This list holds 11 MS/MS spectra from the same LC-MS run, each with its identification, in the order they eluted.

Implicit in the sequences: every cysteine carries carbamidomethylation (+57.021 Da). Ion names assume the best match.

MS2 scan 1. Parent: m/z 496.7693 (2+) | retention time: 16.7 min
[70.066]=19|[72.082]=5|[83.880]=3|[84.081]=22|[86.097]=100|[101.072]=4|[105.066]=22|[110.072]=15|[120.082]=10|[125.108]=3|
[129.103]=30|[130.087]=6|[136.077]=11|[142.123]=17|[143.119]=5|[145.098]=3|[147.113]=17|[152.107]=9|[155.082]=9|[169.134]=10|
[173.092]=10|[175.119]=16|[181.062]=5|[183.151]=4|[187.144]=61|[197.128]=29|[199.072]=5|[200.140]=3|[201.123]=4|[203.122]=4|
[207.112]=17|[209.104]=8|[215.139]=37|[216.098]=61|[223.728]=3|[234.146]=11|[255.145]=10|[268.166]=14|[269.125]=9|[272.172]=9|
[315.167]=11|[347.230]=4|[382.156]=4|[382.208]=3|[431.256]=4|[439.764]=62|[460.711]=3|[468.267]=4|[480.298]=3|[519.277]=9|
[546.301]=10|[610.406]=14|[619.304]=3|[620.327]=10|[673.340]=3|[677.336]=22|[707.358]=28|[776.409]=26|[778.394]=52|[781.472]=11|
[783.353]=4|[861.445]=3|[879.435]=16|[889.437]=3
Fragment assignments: 147.113 y1+, 234.146 y2+, 347.230 y3+, 519.277 y5+, 620.327 y6+, 707.358 y7+, 778.394 y8+, 879.435 y9+, 215.139 b2+, 129.103 y1-H2O+, 130.087 y1-NH3+, 197.128 b2-H2O+, 268.166 b3-H2O+, 187.144 a2+, 145.098 internal TA-CO, 155.082 internal TA-H2O, 173.092 internal TA, 201.123 internal IS, 84.081 immonium K-NH3, 86.097 immonium L/I
Best candidate: LTASTGN[Deamidated]ISK - secure

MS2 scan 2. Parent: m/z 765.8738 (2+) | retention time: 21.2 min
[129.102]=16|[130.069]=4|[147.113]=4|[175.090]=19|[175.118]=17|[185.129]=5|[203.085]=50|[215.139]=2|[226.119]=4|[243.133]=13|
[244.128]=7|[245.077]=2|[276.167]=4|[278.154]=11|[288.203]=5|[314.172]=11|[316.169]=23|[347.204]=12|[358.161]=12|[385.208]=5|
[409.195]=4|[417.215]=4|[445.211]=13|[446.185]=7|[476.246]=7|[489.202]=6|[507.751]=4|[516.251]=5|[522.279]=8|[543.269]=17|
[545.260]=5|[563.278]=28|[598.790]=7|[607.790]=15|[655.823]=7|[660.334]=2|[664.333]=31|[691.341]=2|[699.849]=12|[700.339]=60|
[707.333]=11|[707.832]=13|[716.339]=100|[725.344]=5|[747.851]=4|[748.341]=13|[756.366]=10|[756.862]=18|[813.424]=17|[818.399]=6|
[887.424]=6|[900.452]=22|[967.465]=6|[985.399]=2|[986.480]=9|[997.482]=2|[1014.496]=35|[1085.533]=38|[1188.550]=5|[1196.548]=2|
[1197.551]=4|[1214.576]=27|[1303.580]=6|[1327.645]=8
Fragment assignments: 175.118 y1+, 276.167 y2+, 347.204 y3+, 476.246 y4+, 563.278 y5+, 700.339 y6+, 813.424 y7+, 900.452 y8+, 1014.496 y9+, 507.751 y9++, 1085.533 y10+, 543.269 y10++, 1214.576 y11+, 607.790 y11++, 664.333 y12++, 699.849 y13++, 203.085 b2+, 316.169 b3+, 445.211 b4+, 516.251 b5+, 967.465 b9+, 1197.551 y11-NH3+, 598.790 y11-H2O++, 655.823 y12-NH3++, 691.341 y13-NH3++, 175.090 a2+, 417.215 a4+, 756.366 parent-H2O++, 756.862 parent-NH3++, 185.129 internal AL, 215.139 internal LE-CO, 243.133 internal LE, 314.172 internal ALE, 385.208 internal ALEA
Best candidate: MALEANSIHSEATR picked at isotope +1 - secure

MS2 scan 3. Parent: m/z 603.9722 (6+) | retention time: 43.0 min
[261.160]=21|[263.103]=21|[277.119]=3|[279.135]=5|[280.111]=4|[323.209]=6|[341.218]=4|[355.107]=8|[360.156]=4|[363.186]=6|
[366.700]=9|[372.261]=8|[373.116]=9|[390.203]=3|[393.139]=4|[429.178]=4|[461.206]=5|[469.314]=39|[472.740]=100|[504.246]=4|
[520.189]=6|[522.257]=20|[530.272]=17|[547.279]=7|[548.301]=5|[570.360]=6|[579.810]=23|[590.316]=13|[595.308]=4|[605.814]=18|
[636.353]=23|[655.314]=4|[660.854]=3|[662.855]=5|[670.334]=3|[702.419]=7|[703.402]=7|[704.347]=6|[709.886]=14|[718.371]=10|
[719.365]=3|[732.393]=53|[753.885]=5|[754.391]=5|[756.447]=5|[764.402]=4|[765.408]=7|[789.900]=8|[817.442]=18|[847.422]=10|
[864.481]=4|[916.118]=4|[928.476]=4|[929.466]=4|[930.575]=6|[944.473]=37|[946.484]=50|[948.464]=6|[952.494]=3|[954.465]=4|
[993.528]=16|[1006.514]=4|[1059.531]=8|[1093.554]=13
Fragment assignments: 372.261 y3+, 469.314 y4+, 570.360 y5+, 756.447 y6+, 670.334 y16+++, 360.156 b3+, 461.206 b4+, 605.814 b11++, 718.371 b13++, 753.885 b14++, 548.301 y9-H2O++, 1093.554 b10-H2O+, 547.279 b10-H2O++, 754.391 b14++ isotope
Best candidate: DPFTKPDRPGVPQATDWDKDHVDLEWTPPKK picked at isotope +3 - probable

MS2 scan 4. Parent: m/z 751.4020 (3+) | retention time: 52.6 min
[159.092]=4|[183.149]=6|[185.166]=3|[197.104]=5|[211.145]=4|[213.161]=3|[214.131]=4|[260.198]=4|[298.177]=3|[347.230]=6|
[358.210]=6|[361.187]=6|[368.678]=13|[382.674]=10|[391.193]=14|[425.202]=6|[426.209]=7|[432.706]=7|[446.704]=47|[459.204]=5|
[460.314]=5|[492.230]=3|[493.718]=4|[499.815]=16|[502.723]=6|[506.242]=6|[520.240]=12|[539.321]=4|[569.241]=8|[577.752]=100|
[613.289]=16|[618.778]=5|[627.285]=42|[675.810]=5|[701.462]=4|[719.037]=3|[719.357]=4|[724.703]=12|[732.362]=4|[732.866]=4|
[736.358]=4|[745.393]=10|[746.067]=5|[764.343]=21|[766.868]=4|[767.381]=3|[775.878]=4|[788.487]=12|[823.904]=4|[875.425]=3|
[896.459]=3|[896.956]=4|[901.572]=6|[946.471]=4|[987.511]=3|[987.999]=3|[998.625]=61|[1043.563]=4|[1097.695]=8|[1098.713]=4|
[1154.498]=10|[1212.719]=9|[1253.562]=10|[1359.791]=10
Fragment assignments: 260.198 y2+, 347.230 y3+, 460.314 y4+, 701.462 y6+, 788.487 y7+, 901.572 y8+, 998.625 y9+, 499.815 y9++, 1097.695 y10+, 1212.719 y11+, 1359.791 y12+, 214.131 b2+, 426.209 b4+, 627.285 b6+, 764.343 b7+, 382.674 b7++, 446.704 b8++, 520.240 b9++, 1154.498 b10+, 577.752 b10++, 1253.562 b11+, 675.810 b12++, 732.362 b13++, 775.878 b14++, 197.104 b2-NH3+, 569.241 b10-NH3++, 618.778 b11-NH3++, 766.868 b14-H2O++, 823.904 b15-NH3++, 745.393 parent-NH3+++, 183.149 internal PL-CO, 211.145 internal PL, 298.177 internal PLS, 539.321 internal PLSLQ, 732.866 b13++ isotope
Best candidate: GRPDNSHQFDVPLSLQLSLK picked at isotope +1 - secure

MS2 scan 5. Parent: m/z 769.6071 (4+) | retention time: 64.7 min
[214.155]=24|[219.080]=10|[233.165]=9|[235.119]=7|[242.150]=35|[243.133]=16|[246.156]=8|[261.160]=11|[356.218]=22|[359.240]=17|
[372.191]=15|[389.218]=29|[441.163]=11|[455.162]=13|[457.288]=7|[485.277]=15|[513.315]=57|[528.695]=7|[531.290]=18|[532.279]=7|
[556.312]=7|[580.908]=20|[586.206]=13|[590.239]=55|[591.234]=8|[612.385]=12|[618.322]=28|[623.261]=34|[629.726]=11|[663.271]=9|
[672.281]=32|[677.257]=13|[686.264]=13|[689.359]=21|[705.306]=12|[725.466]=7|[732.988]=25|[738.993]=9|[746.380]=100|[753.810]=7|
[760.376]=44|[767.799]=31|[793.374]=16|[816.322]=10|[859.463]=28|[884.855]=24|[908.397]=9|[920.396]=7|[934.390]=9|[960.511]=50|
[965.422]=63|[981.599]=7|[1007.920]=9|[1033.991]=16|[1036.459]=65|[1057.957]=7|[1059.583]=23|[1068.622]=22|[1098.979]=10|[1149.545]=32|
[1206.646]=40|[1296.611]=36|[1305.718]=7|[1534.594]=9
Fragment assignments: 246.156 y2+, 359.240 y3+, 531.290 y5+, 618.322 y6+, 689.359 y7+, 746.380 y8+, 859.463 y9+, 960.511 y10+, 1059.583 y11+, 1206.646 y12+, 1305.718 y13+, 455.162 b8++, 528.695 b9++, 586.206 b10++, 629.726 b11++, 686.264 b12++, 1534.594 b13+, 767.799 b13++, 816.322 b14++, 884.855 b15++, 590.239 b15+++, 934.390 b16++, 623.261 b16+++, 1007.920 b17++, 672.281 b17+++, 705.306 b18+++, 738.993 b19+++, 677.257 b12-H2O++, 1098.979 b19-H2O++, 219.080 a2+, 235.119 internal PH, 242.150 internal LGA
Best candidate: DMDHDGTHFDSLYPHVFVTLGASGDLAR picked at isotope +2 - secure

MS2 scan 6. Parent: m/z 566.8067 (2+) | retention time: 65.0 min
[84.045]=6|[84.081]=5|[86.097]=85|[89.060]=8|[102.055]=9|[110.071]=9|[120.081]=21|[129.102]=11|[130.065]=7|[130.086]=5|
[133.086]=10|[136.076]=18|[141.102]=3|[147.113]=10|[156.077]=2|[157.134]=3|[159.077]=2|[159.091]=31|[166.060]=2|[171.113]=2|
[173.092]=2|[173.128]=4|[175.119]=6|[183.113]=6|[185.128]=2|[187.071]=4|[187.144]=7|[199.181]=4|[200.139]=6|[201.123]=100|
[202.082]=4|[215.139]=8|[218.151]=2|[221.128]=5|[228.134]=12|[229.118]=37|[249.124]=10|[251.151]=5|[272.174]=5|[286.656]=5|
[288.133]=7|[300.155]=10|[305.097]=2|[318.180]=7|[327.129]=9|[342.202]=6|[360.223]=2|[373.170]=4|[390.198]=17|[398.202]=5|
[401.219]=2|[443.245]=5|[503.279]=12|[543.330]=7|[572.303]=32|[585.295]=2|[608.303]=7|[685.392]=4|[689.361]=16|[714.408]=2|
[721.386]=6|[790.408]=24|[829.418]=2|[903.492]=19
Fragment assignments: 147.113 y1+, 390.198 y3+, 503.279 y4+, 689.361 y5+, 790.408 y6+, 903.492 y7+, 229.118 b2+, 342.202 b3+, 443.245 b4+, 129.102 y1-H2O+, 130.086 y1-NH3+, 373.170 y3-NH3+, 201.123 a2+, 187.144 internal LT-CO, 200.139 internal IN-CO, 215.139 internal LT, 228.134 internal IN, 288.133 internal TW, 401.219 internal LTW, 84.045 immonium E-H2O, 84.081 immonium K-NH3, 86.097 immonium L/I, 102.055 immonium E, 159.091 immonium W
Best candidate: DILTWINEK picked at isotope +1 - secure

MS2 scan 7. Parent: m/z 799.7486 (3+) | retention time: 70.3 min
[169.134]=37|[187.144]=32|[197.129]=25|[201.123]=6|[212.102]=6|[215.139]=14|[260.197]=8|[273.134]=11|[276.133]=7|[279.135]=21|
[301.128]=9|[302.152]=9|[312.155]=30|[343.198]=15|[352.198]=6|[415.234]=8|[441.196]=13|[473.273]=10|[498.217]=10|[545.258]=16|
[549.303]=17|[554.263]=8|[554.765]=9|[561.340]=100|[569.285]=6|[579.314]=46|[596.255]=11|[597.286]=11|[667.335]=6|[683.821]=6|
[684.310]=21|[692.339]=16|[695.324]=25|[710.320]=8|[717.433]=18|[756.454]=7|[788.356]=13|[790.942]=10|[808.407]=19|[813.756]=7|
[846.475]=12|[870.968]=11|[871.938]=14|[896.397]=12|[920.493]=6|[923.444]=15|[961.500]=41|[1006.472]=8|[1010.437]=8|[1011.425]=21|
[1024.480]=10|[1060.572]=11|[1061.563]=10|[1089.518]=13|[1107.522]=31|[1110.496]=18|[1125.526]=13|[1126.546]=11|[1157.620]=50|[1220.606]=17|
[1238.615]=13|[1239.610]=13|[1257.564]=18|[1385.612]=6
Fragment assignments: 260.197 y2+, 561.340 y5+, 717.433 y7+, 846.475 y8+, 961.500 y9+, 1060.572 y10+, 1157.620 y11+, 579.314 y11++, 301.128 b2+, 596.255 b5+, 695.324 b6+, 808.407 b7+, 923.444 b8+, 1024.480 b9+, 1125.526 b10+, 1238.615 b11+, 415.234 y8-NH3++, 441.196 b4-H2O+, 1006.472 b9-H2O+, 1107.522 b10-H2O+, 554.263 b10-H2O++, 554.765 b10-NH3++, 1220.606 b11-H2O+, 273.134 a2+, 667.335 a6+, 169.134 internal PV-CO, 187.144 internal TL-CO, 197.129 internal PV, 215.139 internal TL, 302.152 internal PGF, 312.155 internal PVD, 498.217 internal PVDEG, 597.286 internal PVDEGV, 1239.610 b11+ isotope
Best candidate: NWSAHVIDTTLPVDEGVPGFLK picked at isotope +2 - secure

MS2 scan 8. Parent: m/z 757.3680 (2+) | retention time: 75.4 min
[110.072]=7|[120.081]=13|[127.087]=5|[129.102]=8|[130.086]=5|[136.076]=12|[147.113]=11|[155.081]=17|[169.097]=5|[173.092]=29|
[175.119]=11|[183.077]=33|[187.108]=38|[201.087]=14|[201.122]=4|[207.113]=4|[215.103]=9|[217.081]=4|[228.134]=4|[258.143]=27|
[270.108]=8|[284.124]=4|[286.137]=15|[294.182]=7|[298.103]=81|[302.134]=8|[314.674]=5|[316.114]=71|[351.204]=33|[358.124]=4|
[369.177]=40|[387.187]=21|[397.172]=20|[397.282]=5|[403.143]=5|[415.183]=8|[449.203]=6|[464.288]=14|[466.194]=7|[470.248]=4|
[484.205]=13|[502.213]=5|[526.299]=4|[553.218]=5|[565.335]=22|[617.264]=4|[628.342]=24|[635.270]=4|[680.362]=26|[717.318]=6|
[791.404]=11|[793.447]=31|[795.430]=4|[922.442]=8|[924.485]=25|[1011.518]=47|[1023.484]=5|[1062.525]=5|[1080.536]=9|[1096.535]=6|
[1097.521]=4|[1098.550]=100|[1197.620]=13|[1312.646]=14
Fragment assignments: 147.113 y1+, 294.182 y2+, 351.204 y3+, 464.288 y4+, 565.335 y5+, 680.362 y6+, 793.447 y7+, 924.485 y8+, 1011.518 y9+, 1098.550 y10+, 1197.620 y11+, 1312.646 y12+, 201.087 b2+, 316.114 b3+, 415.183 b4+, 502.213 b5+, 129.102 y1-H2O+, 130.086 y1-NH3+, 1080.536 y10-H2O+, 183.077 b2-H2O+, 298.103 b3-H2O+, 397.172 b4-H2O+, 484.205 b5-H2O+, 173.092 a2+, 387.187 a4+, 169.097 internal VS-H2O, 187.108 internal VS, 215.103 internal DV, 217.081 internal DT, 284.124 internal DVS-H2O, 302.134 internal DVS, 120.081 immonium F
Best candidate: EADVSSMLDTLGFK picked at isotope +1 - secure

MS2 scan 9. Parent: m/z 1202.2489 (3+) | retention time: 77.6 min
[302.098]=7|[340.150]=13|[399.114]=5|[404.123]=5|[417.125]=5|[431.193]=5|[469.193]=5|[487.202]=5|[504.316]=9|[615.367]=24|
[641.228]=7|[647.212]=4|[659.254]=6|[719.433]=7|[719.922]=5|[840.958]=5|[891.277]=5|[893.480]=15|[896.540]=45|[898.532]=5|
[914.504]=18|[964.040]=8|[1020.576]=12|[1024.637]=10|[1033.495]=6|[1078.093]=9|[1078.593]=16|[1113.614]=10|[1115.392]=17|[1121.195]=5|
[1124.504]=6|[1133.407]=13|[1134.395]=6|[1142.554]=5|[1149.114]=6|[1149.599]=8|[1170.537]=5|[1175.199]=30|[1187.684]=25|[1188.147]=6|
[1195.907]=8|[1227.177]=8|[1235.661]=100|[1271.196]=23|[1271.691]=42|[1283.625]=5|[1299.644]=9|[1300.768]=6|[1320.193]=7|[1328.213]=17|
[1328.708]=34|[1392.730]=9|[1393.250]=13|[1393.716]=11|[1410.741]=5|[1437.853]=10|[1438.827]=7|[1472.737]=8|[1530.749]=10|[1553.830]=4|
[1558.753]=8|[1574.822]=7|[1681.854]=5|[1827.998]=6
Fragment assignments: 615.367 y5+, 896.540 y8+, 1024.637 y9+, 1187.684 y10+, 1300.768 y11+, 1437.853 y12+, 719.433 y12++, 840.958 y14++, 1827.998 y15+, 914.504 y15++, 964.040 y16++, 1020.576 y17++, 1078.093 y18++, 1113.614 y19++, 1235.661 y21++, 1271.196 y22++, 1328.213 y23++, 1392.730 y24++, 1472.737 y25++, 1558.753 y27++, 487.202 b4+, 659.254 b6+, 1133.407 b10+, 504.316 y9-NH3++, 1227.177 y21-NH3++, 340.150 b3-H2O+, 469.193 b4-H2O+, 1115.392 b10-H2O+, 1195.907 parent-NH3+++, 302.098 internal DEG, 404.123 internal CEN, 417.125 internal DEGD, 431.193 internal PFAD, 1078.593 y18++ isotope, 1271.691 y22++ isotope, 1328.708 y23++ isotope
Best candidate: ELDEGDCENAPFADLVFQDHIYKPAIPLMVR picked at isotope +2 - secure

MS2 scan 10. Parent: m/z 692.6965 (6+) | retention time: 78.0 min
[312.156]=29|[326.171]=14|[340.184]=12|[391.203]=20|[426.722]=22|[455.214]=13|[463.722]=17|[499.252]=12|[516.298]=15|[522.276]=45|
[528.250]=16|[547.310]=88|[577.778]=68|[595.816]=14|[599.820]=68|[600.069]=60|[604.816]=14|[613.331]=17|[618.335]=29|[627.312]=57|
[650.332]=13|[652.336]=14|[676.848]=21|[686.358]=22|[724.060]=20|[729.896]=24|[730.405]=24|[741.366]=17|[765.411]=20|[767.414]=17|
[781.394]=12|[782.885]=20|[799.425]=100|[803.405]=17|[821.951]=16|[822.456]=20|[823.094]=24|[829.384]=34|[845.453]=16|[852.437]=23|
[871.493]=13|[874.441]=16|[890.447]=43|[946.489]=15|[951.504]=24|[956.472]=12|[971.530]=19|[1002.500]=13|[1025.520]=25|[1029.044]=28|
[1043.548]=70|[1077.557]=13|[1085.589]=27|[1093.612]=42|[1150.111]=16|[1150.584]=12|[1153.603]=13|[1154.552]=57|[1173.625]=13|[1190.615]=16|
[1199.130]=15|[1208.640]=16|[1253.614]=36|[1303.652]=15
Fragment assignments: 613.331 y6+, 1093.612 y10+, 547.310 y10++, 1208.640 y11+, 604.816 y11++, 729.896 y13++, 765.411 y14++, 821.951 y15++, 871.493 y16++, 971.530 y18++, 1029.044 y19++, 686.358 y19+++, 1085.589 y20++, 724.060 y20+++, 1150.111 y21++, 799.425 y22+++, 829.384 b7+, 463.722 b8++, 1154.552 b10+, 577.778 b10++, 1253.614 b11+, 627.312 b11++, 676.848 b12++, 741.366 b13++, 499.252 y5-NH3+, 595.816 y11-H2O++, 455.214 b8-NH3++, 782.885 b14-H2O++, 326.171 internal PVE, 822.456 y15++ isotope
Best candidate: VSNIHDYPVEVVETVAPEIDAEVLAHIDPNLRPPGNTK picked at isotope +3 - secure

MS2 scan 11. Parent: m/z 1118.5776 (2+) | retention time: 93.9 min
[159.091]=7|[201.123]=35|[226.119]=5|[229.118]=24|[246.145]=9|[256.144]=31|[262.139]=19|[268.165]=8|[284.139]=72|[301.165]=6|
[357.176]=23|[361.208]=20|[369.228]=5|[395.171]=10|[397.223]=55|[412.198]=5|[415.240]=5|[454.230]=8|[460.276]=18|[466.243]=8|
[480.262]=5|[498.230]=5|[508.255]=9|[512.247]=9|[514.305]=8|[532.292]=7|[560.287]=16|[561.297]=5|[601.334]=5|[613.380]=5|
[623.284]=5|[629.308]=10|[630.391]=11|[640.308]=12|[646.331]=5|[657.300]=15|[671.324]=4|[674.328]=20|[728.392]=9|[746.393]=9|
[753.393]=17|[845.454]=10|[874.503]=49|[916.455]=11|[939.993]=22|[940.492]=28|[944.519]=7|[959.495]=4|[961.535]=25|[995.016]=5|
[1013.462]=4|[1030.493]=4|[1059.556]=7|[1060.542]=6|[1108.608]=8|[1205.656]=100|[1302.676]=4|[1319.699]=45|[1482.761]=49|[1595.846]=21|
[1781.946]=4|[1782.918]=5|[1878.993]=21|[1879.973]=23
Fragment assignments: 262.139 y2+, 361.208 y3+, 460.276 y4+, 874.503 y8+, 961.535 y9+, 1108.608 y10+, 1205.656 y11+, 1319.699 y12+, 1482.761 y13+, 1595.846 y14+, 1878.993 y16+, 939.993 y16++, 229.118 b2+, 357.176 b3+, 454.230 b4+, 640.308 b5+, 753.393 b6+, 916.455 b7+, 1030.493 b8+, 1302.676 y12-NH3+, 995.016 y17-H2O++, 623.284 b5-NH3+, 201.123 a2+, 226.119 internal QP, 256.144 internal PW-CO, 284.139 internal PW, 397.223 internal PWL, 412.198 internal QPW, 514.305 internal PFGLV, 560.287 internal PWLY, 674.328 internal PWLYN, 159.091 immonium W, 940.492 y16++ isotope
Best candidate: DLQPWLYNPFSPFGLVVDK picked at isotope +1 - secure

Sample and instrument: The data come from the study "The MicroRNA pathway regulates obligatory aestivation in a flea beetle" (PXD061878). The specimen is from Psylliodes chrysocephalus. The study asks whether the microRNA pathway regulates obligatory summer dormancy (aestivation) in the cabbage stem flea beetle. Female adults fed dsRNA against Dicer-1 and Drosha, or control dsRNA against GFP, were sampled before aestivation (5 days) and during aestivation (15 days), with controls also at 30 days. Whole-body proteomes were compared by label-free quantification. Sample details: material: whole body, adult females (pool of 4). The peptides result from digestion with trypsin. The peptide ions were fragmented by HCD; the mass spectrometer was Q Exactive.